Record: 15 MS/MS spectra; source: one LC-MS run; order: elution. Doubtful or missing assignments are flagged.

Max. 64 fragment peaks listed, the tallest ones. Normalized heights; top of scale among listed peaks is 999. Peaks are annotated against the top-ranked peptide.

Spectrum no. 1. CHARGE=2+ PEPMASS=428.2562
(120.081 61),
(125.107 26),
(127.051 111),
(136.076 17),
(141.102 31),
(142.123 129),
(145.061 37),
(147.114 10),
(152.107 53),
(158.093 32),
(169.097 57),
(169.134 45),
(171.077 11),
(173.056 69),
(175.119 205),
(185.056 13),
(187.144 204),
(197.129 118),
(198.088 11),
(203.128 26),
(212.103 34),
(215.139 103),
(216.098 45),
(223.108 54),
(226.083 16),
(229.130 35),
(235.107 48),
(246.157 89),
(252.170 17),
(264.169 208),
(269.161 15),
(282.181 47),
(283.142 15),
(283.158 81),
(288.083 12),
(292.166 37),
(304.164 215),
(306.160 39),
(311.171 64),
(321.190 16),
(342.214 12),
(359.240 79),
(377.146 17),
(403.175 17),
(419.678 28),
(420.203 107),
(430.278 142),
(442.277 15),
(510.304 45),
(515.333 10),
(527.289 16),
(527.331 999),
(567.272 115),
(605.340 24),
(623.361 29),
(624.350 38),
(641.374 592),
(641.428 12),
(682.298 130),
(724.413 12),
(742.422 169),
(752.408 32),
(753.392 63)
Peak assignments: 175.119 = y(1) +R | 246.157 = y(2) +A | 359.240 = y(3) +L | 430.278 = y(4) +A | 527.331 = y(5) +P | 264.169 = y(5)^2+ | 641.374 = y(6) +N | 321.190 = y(6)^2+ | 742.422 = y(7) +T | 215.139 = b(2) +LT | 158.093 = y(1)-17 | 229.130 = y(2)-17 | 342.214 = y(3)-17 | 510.304 = y(5)-17 | 624.350 = y(6)-17 | 724.413 = y(7)-18 | 197.129 = b(2)-18 | 311.171 = b(3)-18 | 187.144 = a(2) | 141.102 = int. PA-28 | 169.097 = int. PA | 198.088 = int. TN-18 | 212.103 = int. NP | 216.098 = int. TN | 282.181 = int. PAL | 283.142 = int. NPA
Ranking: {"LTNPALAR": 0.99}
Modifications: none | Share of listed intensity explained: 66% | From protein: Uncharacterized protein (THSYN_03460, A0A2K8U3F3) | Organism: Candidatus Thiodictyon | Observed mass: 854.498 Da

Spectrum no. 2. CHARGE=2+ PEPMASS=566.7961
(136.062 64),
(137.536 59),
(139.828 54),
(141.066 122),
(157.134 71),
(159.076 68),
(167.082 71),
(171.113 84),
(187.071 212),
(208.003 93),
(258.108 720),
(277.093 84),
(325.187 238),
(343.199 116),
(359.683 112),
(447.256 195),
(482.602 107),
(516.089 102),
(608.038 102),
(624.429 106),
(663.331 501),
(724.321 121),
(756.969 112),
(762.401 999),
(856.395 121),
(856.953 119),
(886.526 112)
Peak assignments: 447.256 = y(5) | 663.331 = y(7) +TD | 762.401 = y(8) +V | 187.071 = b(2) +AD | 258.108 = b(3) +A | 159.076 = a(2)
Ranking: {"ADAIVTDGGSVK": 0.90}
Modifications: none | Share of listed intensity explained: 55% | From protein: prephenate dehydrogenase (THSYN_20665, A0A2K8UC00) | Organism: Candidatus Thiodictyon | Observed mass: 1131.578 Da

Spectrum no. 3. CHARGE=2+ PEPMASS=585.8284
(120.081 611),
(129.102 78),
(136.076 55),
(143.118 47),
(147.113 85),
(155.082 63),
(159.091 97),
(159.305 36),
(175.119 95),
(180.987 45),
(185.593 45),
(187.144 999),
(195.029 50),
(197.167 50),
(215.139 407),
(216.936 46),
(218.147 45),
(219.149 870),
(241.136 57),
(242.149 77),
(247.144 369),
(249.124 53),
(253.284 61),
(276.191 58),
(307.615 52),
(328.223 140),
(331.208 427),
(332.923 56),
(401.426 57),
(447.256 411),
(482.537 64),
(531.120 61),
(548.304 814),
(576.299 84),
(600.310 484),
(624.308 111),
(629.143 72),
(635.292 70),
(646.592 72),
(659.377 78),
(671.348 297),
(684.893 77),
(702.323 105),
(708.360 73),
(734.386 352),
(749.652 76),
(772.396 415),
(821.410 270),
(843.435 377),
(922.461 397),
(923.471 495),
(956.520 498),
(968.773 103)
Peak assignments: 175.119 = y(1) +R | 331.208 = y(3) +GV | 600.310 = y(6) +GPD | 671.348 = y(7) +A | 772.396 = y(8) +T | 843.435 = y(9) +A | 956.520 = y(10) +L | 215.139 = b(2) +TI | 328.223 = b(3) +L | 187.144 = a(2)
Ranking: {"TILATAGPDGVR": 0.99}
Modifications: none | Share of listed intensity explained: 38% | From protein: Hydrogenase maturation factor (THSYN_20515, A0A2K8UBX2) | Organism: Candidatus Thiodictyon | Observed mass: 1169.642 Da

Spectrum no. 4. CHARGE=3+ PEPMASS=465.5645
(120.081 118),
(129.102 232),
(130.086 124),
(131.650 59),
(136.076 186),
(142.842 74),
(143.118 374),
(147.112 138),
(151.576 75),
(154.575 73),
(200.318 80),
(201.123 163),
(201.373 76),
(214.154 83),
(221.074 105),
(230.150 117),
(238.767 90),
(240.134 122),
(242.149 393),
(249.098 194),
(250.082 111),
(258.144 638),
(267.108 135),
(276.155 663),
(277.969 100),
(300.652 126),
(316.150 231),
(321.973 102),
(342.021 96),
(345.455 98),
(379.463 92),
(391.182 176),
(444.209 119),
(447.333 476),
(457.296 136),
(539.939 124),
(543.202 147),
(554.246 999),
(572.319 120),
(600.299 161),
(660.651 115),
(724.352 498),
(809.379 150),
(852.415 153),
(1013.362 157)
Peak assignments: 147.112 = y(1) +K | 276.155 = y(2) +E | 391.182 = y(3) +D | 554.246 = y(4) +Y | 724.352 = y(6) +GI | 852.415 = y(8) +GA | 316.150 = b(3) +SDI | 444.209 = b(4) +Q | 600.299 = b(6) +VG | 129.102 = y(1)-18 | 130.086 = y(1)-17 | 258.144 = y(2)-18 | 214.154 = int. IQ-28 | 242.149 = int. IQ | 136.076 = imm. Y
Ranking: {"SDIQVGAGIYDEK": 0.98}
Modifications: none | Share of listed intensity explained: 54% | From protein: Calcium:proton antiporter (THSYN_06805, A0A2K8U523) | Organism: Candidatus Thiodictyon | Observed mass: 1393.672 Da

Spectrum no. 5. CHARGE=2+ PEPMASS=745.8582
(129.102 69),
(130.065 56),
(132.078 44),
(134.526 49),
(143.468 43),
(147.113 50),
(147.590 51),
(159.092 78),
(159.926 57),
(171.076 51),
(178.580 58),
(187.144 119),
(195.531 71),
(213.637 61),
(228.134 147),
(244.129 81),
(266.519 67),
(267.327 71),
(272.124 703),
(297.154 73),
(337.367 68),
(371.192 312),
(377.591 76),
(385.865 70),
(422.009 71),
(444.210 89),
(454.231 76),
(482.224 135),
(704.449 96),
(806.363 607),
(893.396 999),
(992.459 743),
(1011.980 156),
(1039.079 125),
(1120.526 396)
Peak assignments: 806.363 = y(7) | 893.396 = y(8) +S | 992.459 = y(9) +V | 1120.526 = y(10) +Q | 272.124 = b(3) +DGV | 371.192 = b(4) +V | 482.224 = b(5)-17 | 244.129 = a(3) | 228.134 = int. VQ
Ranking: {"DGVVQVSPNMMTGR": 0.90}
Modifications: none | Share of listed intensity explained: 69% | From protein: Glutamate synthase (THSYN_07090, A0A2K8U5A5) | Organism: Candidatus Thiodictyon | Observed mass: 1489.702 Da

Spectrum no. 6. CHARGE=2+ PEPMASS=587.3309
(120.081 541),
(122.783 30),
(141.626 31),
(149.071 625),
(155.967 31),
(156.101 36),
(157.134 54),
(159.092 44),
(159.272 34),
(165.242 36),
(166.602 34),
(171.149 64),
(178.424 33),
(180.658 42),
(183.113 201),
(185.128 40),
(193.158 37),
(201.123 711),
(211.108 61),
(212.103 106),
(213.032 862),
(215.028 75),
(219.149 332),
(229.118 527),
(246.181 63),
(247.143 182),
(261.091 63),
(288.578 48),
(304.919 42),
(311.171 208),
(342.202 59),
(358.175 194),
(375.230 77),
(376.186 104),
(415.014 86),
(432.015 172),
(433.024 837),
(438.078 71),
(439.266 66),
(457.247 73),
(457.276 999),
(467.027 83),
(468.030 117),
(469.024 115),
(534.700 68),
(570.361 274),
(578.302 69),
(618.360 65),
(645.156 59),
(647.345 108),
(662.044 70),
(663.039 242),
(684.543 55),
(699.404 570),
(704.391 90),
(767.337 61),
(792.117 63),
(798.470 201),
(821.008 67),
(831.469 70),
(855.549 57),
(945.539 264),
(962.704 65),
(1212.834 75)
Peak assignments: 246.181 = y(2) +VK | 457.276 = y(4) +PN | 570.361 = y(5) +I | 699.404 = y(6) +E | 798.470 = y(7) +V | 945.539 = y(8) +F | 229.118 = b(2) +EV | 376.186 = b(3) +F | 439.266 = y(4)-18 | 211.108 = b(2)-18 | 358.175 = b(3)-18 | 457.247 = b(4)-18 | 201.123 = a(2) | 212.103 = int. PN | 219.149 = int. VF-28 | 247.143 = int. VF | 311.171 = int. PNV | 342.202 = int. VEI | 120.081 = imm. F
Ranking: {"EVFVEIPNVK": 0.99}
Modifications: none | Share of listed intensity explained: 51% | From protein: AAA family ATPase (THSYN_11765, A0A2K8U7N7) | Organism: Candidatus Thiodictyon | Observed mass: 1172.647 Da

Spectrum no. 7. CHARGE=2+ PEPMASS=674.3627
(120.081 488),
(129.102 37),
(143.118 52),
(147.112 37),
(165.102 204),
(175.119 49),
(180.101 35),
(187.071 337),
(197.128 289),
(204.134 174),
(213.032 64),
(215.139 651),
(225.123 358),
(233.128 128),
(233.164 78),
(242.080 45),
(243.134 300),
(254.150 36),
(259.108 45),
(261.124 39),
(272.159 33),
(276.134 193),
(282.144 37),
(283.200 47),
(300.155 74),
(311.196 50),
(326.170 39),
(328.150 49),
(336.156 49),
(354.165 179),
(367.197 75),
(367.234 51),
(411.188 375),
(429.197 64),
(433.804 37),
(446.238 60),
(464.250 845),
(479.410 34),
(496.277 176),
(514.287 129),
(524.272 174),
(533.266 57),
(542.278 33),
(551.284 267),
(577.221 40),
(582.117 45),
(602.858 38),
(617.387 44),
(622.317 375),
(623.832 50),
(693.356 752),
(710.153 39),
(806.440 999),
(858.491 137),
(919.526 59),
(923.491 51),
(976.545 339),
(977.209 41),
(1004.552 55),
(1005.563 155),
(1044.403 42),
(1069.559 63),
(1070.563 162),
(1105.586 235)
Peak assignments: 147.112 = y(1) +K | 204.134 = y(2) +G | 367.197 = y(3) +Y | 464.250 = y(4) +P | 551.284 = y(5) +S | 622.317 = y(6) +A | 693.356 = y(7) +A | 806.440 = y(8) +L | 919.526 = y(9) +I | 976.545 = y(10) +G | 1105.586 = y(11) +E | 243.134 = b(2) +EL | 429.197 = b(4) +EG | 542.278 = b(5) +I | 129.102 = y(1)-18 | 446.238 = y(4)-18 | 533.266 = y(5)-18 | 225.123 = b(2)-18 | 354.165 = b(3)-18 | 411.188 = b(4)-18 | 524.272 = b(5)-18 | 215.139 = a(2) | 514.287 = a(5) | 187.071 = int. EG | 233.128 = int. PY-28 | 261.124 = int. PY | 282.144 = int. LEG-18 | 300.155 = int. LEG
Ranking: {"ELEGILAASPYGK": 0.99}
Modifications: none | Share of listed intensity explained: 70% | From protein: Nitrogenase molybdenum-iron protein beta chain (THSYN_08875, A0A2K8U641) | Organism: Candidatus Thiodictyon | Observed mass: 1346.711 Da

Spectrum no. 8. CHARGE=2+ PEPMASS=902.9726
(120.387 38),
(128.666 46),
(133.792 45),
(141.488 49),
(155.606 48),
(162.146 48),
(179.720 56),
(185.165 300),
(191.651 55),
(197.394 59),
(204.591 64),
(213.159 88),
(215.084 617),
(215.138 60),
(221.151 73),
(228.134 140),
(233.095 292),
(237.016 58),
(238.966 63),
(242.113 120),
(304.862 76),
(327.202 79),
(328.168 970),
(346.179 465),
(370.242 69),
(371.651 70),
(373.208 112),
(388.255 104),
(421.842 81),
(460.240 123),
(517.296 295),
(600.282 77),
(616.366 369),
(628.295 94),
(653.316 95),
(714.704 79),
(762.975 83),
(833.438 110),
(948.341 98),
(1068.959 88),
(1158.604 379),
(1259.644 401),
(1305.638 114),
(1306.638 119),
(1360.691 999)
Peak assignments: 388.255 = y(3) +QIK | 517.296 = y(4) +E | 616.366 = y(5) +V | 1158.604 = y(10) | 1259.644 = y(11) +T | 1360.691 = y(12) +T | 233.095 = b(2) +MT | 346.179 = b(3) +L | 370.242 = y(3)-18 | 215.084 = b(2)-18 | 328.168 = b(3)-18 | 185.165 = int. LV-28 | 213.159 = int. LV | 215.138 = int. TL
Ranking: {"MTLVTTGNEEIVEQIK": 0.99}
Modifications: none | Share of listed intensity explained: 69% | From protein: Acetolactate synthase small subunit (THSYN_25720, A0A2K8UER2) | Organism: Candidatus Thiodictyon | Observed mass: 1803.931 Da

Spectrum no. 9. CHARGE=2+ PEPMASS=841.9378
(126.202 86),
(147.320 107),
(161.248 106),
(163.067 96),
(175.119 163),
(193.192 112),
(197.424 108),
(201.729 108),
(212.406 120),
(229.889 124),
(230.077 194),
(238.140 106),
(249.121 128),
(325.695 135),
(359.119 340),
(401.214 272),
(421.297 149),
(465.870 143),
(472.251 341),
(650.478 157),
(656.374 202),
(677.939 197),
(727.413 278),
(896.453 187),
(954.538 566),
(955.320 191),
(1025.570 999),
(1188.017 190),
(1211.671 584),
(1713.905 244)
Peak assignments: 175.119 = y(1) +R | 401.214 = y(3) +PE | 472.251 = y(4) +A | 656.374 = y(6) +AL | 727.413 = y(7) +A | 954.538 = y(9) +QV | 1025.570 = y(10) +A | 1211.671 = y(12) +SV | 230.077 = b(2) +ND | 359.119 = b(3) +E
Ranking: {"NDELSVAQVAALAPER": 0.99}
Modifications: none | Share of listed intensity explained: 59% | From protein: Anthranilate/aminodeoxychorismate synthase component II (THSYN_26290, A0A2K8UEV2) | Organism: Candidatus Thiodictyon | Observed mass: 1681.861 Da

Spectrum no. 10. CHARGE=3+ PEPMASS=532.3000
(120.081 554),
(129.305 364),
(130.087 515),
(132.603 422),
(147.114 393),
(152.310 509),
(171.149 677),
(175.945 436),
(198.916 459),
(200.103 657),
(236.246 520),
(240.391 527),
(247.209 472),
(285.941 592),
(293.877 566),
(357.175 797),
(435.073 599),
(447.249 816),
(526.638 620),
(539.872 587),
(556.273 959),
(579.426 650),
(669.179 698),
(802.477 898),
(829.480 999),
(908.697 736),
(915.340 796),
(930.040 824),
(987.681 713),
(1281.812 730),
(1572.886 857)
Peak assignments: 147.114 = y(1) +K | 829.480 = y(8) | 200.103 = b(2) +AQ | 556.273 = b(5) +LEN | 130.087 = y(1)-17
Ranking: {"AQLENPLAQEILAGK": 0.90}
Modifications: none | Share of listed intensity explained: 18% | From protein: Chaperone protein ClpB (clpB, A0A2K8U632) | Organism: Candidatus Thiodictyon | Observed mass: 1593.878 Da

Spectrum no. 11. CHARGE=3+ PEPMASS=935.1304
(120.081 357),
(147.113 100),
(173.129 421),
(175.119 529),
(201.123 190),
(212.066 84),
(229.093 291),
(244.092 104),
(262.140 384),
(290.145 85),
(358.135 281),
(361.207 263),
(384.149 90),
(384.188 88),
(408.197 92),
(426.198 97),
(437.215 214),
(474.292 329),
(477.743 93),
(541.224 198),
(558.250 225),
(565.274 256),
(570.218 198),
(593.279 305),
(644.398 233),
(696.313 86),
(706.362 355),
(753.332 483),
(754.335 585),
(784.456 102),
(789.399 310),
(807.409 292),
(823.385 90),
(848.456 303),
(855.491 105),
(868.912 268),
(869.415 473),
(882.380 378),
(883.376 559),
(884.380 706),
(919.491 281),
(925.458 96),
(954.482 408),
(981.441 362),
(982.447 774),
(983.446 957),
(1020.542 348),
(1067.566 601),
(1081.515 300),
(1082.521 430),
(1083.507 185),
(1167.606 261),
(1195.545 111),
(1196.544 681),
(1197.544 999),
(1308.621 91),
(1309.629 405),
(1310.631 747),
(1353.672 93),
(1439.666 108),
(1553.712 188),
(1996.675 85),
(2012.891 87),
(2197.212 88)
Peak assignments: 147.113 = y(1) +K | 262.140 = y(2) +D | 361.207 = y(3) +V | 474.292 = y(4) +L | 644.398 = y(6) +GL | 848.456 = y(8) +GM(+15.99) | 919.491 = y(9) +A | 1020.542 = y(10) +T | 1167.606 = y(11) +F | 1353.672 = y(13) +GE | 868.912 = y(17)^2+ | 925.458 = y(18)^2+ +L | 408.197 = b(4) | 593.279 = b(6) +NA | 706.362 = b(7) +I | 807.409 = b(8) +T | 954.482 = b(9) +F | 477.743 = b(9)^2+ | 1067.566 = b(10) +L | 784.456 = y(8)-64 | 855.491 = y(9)-64 | 789.399 = b(8)-18 | 229.093 = int. GNG | 358.135 = int. GNGE | 384.149 = int. PDGN | 570.218 = int. PDGNGE | 120.081 = imm. F | 869.415 = y(17)^2+ 13C
Ranking: {"AQHANAITFLPDGNGEFTAGM(+15.99)GLLVDK": 0.99}
Modifications: oxidation on M21 | Share of listed intensity explained: 38% | From protein: Glutathione peroxidase (THSYN_16975, A0A2K8UAA4) | Organism: Candidatus Thiodictyon | Observed mass: 2802.369 Da

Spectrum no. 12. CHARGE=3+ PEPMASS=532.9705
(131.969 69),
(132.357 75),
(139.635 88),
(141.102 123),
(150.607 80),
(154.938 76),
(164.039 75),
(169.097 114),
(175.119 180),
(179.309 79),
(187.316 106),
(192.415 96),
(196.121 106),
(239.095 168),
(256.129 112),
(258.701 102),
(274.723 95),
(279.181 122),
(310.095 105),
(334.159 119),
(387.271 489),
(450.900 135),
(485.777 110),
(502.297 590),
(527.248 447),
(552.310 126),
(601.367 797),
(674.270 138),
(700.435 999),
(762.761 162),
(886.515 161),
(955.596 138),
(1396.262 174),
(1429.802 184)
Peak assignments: 175.119 = y(1) +R | 387.271 = y(3) +IV | 502.297 = y(4) +D | 601.367 = y(5) +V | 700.435 = y(6) +V | 955.596 = y(9) +AAI | 141.102 = int. PA-28 | 169.097 = int. PA | 256.129 = int. PAS | 527.248 = int. PASEAA
Ranking: {"SGLPASEAAIVVDIVR": 0.90}
Modifications: none | Share of listed intensity explained: 59% | From protein: Gas vesicle protein GvpN (THSYN_11815, A0A2K8U7P9) | Organism: Candidatus Thiodictyon | Observed mass: 1595.890 Da

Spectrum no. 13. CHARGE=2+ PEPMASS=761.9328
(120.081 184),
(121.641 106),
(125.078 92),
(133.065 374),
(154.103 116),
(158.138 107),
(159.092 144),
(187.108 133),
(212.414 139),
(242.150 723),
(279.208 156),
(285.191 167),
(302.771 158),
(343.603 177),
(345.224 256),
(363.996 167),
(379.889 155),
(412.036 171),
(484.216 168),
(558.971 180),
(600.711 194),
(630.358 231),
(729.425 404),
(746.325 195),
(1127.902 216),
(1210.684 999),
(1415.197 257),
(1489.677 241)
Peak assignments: 345.224 = y(3) +GLR | 630.358 = y(6) +AVD | 729.425 = y(7) +V | 1210.684 = y(12) | 242.150 = b(3) +AGL
Ranking: {"AGLAPGDLVVAVDGLR": 0.90}
Modifications: none | Share of listed intensity explained: 40% | From protein: Peptidase M61 (THSYN_07610, A0A2K8U5H1) | Organism: Candidatus Thiodictyon | Observed mass: 1521.851 Da

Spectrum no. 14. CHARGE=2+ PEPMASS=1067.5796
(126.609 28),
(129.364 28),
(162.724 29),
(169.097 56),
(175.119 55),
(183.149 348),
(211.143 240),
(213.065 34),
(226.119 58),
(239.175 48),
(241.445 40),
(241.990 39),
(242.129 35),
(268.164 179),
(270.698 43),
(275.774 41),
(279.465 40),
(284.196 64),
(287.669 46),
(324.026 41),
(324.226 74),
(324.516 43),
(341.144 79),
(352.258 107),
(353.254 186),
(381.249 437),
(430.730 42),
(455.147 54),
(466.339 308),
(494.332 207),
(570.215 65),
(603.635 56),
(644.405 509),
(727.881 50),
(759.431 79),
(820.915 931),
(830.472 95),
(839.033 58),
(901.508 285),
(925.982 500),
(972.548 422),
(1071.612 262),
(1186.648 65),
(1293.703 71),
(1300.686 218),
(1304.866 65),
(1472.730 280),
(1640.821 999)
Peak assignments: 175.119 = y(1) +R | 644.405 = y(6) | 759.431 = y(7) +D | 830.472 = y(8) +A | 901.508 = y(9) +A | 972.548 = y(10) +A | 1071.612 = y(11) +V | 1186.648 = y(12) +D | 1300.686 = y(13) +N | 1472.730 = y(15) +GD | 1640.821 = y(17) +PA | 820.915 = y(17)^2+ | 925.982 = y(19)^2+ +PL | 284.196 = b(3) +LGL | 381.249 = b(4) +P | 494.332 = b(5) +L | 353.254 = a(4) | 466.339 = a(5) | 169.097 = int. PA | 183.149 = int. LP-28 | 211.143 = int. LP | 226.119 = int. PAG | 268.164 = int. GLP | 324.226 = int. LPL | 341.144 = int. PAGD | 570.215 = int. PAGDND
Ranking: {"LGLPLPAGDNDVAAADGVTVLR": 0.99}
Modifications: none | Share of listed intensity explained: 87% | From protein: Folate-binding protein YgfZ (THSYN_06435, A0A2K8U506) | Organism: Candidatus Thiodictyon | Observed mass: 2133.145 Da

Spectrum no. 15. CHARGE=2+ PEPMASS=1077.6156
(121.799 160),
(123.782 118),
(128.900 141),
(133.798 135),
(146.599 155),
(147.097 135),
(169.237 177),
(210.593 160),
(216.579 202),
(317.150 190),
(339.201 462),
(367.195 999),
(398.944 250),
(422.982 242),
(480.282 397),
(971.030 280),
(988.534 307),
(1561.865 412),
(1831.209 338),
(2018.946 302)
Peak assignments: 1561.865 = y(14) | 367.195 = b(4) | 480.282 = b(5) +L | 339.201 = a(4)
Ranking: {"(-17.03)-QGVVLLPMTAGEIVLIYNLK": 0.60}
Observed mass: 2153.217 Da

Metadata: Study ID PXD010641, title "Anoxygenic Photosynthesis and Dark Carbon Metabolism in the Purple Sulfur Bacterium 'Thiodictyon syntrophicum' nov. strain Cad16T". Sample from Candidatus Thiodictyon syntrophicum str. Cad16. Experimental condition: strain: Cad16T; genome: GCA_002813775.1; material: cells from in situ dialysis bag culture; medium: autotrophic Pfennig's medium II; setting: Lake Cadagno chemocline, in situ. enzyme=trypsin. Instrument used: Q Exactive. Fragmentation used: HCD.